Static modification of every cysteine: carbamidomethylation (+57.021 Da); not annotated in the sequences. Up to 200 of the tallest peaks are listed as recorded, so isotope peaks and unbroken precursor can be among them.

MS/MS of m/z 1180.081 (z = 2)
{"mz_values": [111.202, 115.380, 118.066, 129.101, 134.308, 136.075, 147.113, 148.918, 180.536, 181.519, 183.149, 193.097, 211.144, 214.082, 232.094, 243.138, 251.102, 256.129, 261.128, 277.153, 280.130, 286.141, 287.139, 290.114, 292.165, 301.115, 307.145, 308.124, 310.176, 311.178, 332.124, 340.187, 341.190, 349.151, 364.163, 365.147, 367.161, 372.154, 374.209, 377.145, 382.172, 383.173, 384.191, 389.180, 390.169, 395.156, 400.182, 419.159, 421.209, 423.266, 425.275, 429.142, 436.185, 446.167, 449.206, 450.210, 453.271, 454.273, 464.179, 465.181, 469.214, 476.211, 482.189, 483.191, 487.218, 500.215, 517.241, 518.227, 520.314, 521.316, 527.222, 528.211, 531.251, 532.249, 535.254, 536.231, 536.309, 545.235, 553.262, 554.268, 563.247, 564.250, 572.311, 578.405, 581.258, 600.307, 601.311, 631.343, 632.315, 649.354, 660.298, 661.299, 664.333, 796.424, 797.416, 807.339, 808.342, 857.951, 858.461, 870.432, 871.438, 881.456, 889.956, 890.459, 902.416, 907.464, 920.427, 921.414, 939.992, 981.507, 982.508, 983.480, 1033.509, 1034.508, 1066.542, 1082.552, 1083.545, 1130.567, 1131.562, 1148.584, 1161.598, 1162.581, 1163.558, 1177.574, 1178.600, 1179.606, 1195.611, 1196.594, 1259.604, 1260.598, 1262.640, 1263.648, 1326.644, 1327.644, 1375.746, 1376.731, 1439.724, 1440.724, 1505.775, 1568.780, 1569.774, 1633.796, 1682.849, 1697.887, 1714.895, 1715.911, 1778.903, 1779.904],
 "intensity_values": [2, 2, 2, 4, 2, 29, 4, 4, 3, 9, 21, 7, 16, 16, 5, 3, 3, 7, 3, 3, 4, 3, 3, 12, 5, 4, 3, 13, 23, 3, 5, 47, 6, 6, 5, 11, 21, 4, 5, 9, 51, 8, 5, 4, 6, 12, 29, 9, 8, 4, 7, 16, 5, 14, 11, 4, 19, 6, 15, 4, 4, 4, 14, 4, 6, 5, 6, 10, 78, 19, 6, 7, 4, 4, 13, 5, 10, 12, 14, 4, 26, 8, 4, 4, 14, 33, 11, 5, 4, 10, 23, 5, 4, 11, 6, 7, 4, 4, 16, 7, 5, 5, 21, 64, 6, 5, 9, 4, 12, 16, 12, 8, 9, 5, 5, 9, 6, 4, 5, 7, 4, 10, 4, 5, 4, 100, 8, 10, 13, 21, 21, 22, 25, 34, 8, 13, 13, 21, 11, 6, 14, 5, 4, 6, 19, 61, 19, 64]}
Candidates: {"SSGYSVPLEIM(ox)PTGQFEPLYK": "confident, 99%"}
Monoisotopic mass: 2358.1454 Da
Cleavages seen: 14 of 20
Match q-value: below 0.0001
Measured neutral mass: 2358.147 Da
Order not fixed by the main ion series: S1-G3, P7-L8, M11-P12, G14-Q15, P18-L19
Peak labels: 520.314 is y_4, 340.187 is PLE internal, 1327.644 is y_11 iso1, 600.307 is PLEIM(ox) internal, 136.075 is Imm-Y, 563.247 is b_6-H2O, 1326.644 is y_11, 310.176 is y_2, 660.298 is b_7-H2O, 1263.648 is y_11-CH4SO iso1, 889.956 is y_15^2, 1440.724 is y_12 iso1, 1262.640 is y_11-CH4SO, 367.161 is a_4, 453.271 is PLEI internal, 1714.895 is y_15-CH4SO, 1778.903 is y_15, 521.316 is y_4 iso1, 981.507 is y_8, 214.082 is b_3-H2O, 464.179 is b_5-H2O, 581.258 is b_6, 482.189 is b_5, 553.262 is a_6, 1259.604 is b_12-H2O, 308.124 is SGY internal, 1439.724 is y_12, 290.114 is SGY-H2O internal, 395.156 is b_4, 982.508 is y_8 iso1, 796.424 is y_6, 601.311 is PLEIM(ox) internal iso1, 1162.581 is y_10-NH3, 649.354 is y_5, 1082.552 is y_9, 377.145 is b_4-H2O, 564.250 is b_6-H2O iso1, 256.129 is PTG internal, 390.169 is EIM(ox) internal, 341.190 is PLE internal iso1, 1568.780 is y_13, 454.273 is PLEI internal iso1, 374.209 is PLY internal, 631.343 is y_5-H2O, 292.165 is y_2-H2O, 661.299 is b_7-H2O iso1, 384.191 is PTGQ internal, 232.094 is b_3, 907.464 is y_7-NH3, 465.181 is b_5-H2O iso1, 1161.598 is y_10-H2O, 483.191 is b_5 iso1, 129.101 is y_1-H2O, 554.268 is a_6 iso1, 147.113 is y_1, 311.178 is y_2 iso1

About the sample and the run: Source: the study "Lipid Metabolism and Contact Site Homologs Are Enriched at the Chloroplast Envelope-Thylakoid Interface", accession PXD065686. The sample is from Lathyrus oleraceus. Conditions of this sample: material: chloroplast membrane fraction; extract: sucrose gradient membrane fraction, in-gel tryptic digest. Cleaved with trypsin. Measurements were performed with Orbitrap Eclipse as the instrument.